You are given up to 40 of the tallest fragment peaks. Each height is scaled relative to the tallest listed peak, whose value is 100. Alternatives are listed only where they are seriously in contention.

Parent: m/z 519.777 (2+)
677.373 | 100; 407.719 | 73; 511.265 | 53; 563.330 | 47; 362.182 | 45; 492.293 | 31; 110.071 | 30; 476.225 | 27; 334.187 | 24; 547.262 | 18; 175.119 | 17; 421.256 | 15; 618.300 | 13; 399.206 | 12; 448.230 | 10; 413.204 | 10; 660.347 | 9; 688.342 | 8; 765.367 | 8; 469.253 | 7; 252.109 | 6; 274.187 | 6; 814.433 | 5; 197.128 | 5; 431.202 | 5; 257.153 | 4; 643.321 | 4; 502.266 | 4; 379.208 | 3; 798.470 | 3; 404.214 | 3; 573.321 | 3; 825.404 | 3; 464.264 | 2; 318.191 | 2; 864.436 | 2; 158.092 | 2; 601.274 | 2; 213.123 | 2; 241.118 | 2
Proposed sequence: (pyro)-QLHNAAFVR
How sure: 0.99
Modified residues: cyclisation to pyroglutamate on the N-terminus; Chemical formula: C47H71N15O12; Monoisotopic mass: 1037.5407 Da; Matched intensity: 90%; Backbone bonds with an ion: 8 of 8; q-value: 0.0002; Neutral mass: 1037.539 Da; Stretches of unproven order: none
Interpreted peaks: 677.373: y6, 407.719: y7²⁺, 511.265: parent-NH3²⁺, 563.330: y5, 362.182: b3, 492.293: y4, 110.071: Imm-H, 476.225: b4, 334.187: a3, 547.262: b5, 175.119: y1, 421.256: y3, 618.300: b6, 399.206: y7-NH3²⁺, 448.230: a4, 660.347: y6-NH3, 765.367: b7, 252.109: int. HN, 274.187: y2, 814.433: y7, 197.128: a2, 464.264: y8²⁺, 864.436: b8, 158.092: y1-NH3, 601.274: b6-NH3

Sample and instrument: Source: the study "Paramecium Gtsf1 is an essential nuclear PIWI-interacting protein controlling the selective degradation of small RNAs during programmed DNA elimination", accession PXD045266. Species sampled: Paramecium triaurelia. Enzyme: trypsin. These spectra were measured on LTQ Orbitrap Elite.